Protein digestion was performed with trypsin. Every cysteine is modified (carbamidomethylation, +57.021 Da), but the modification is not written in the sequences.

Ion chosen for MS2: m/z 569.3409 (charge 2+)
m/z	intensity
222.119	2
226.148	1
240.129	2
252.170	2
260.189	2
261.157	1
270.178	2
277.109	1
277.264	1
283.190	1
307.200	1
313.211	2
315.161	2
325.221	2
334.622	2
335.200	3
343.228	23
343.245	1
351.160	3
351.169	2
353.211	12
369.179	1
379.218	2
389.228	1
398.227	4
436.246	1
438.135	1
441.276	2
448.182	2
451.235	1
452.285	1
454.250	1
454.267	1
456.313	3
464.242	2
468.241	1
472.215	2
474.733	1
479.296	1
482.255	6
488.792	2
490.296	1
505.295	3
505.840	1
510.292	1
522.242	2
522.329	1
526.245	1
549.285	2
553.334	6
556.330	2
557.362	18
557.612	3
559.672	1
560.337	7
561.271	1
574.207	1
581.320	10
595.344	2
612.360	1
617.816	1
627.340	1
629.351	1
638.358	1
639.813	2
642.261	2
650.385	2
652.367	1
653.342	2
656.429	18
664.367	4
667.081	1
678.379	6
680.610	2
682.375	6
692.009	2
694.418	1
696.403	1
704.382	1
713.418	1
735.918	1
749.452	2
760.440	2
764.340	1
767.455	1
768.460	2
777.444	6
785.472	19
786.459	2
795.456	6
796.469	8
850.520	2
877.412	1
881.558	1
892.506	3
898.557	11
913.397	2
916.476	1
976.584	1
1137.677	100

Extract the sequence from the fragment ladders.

A precursor at m/z 569.3409 with charge 2+ means a neutral mass of 1136.667 Da.

For the y series, read from the C-terminus and start from water plus a proton (19.018):
y 343.228: +324.210 = residues not identified by this step
y 456.313: +113.085 = L/I
y 557.362: +101.049 = T
y 656.429: +99.067 = V
y 785.472: +129.043 = E
y 898.557: +113.085 = L/I
Beyond the last y ion, up to the whole peptide (MH+): 239.12 = residues not identified by this step

b-ion series, N-terminus onward, starting at 1.007 (a proton):
b 240.129: +239.122 = residues not identified by this step
b 353.211: +113.082 = L/I
b 482.255: +129.044 = E
b 581.320: +99.065 = V
b 682.375: +101.055 = T
b 795.456: +113.081 = L/I
b 892.506: +97.050 = P
From the last b ion to the whole peptide (MH+ - H2O): 227.16 = maybe A + R, or K + V; order not shown

So far the sequence reads <239.122>LEVTLP<227.16>, with masses in place of the unread parts. L is written for L/I.

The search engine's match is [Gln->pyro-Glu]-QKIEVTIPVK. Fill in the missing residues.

239.122 Da is [Gln->pyro-Glu]-QK, whose residues add up to 239.127.
227.16 Da is VK, whose residues add up to 227.163.
Whole peptide: calculated 1136.681 Da, measured 1136.667.

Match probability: 0.99
Explained peaks: 222.12 (b2-H2O+); 240.13 (b2+); 270.18 (y5-H2O++); 325.22 (a3+); 335.20 (b3-H2O+); 343.23 (y3+); 353.21 (b3+); 389.23 (b7-H2O++); 398.23 (b7++); 441.28 (y8-NH3++); 456.31 (y4+); 464.24 (b4-H2O+); 482.26 (b4+); 553.33 (a5+); 557.36 (y5+); 560.34 (parent-H2O++); 581.32 (b5+); 656.43 (y6+); 664.37 (b6-H2O+); 682.38 (b6+); 767.46 (y7-H2O+); 768.46 (y7-NH3+); 777.44 (b7-H2O+); 785.47 (y7+); 795.46 (b7+); 892.51 (b8+); 898.56 (y8+); 1137.68 (parent+)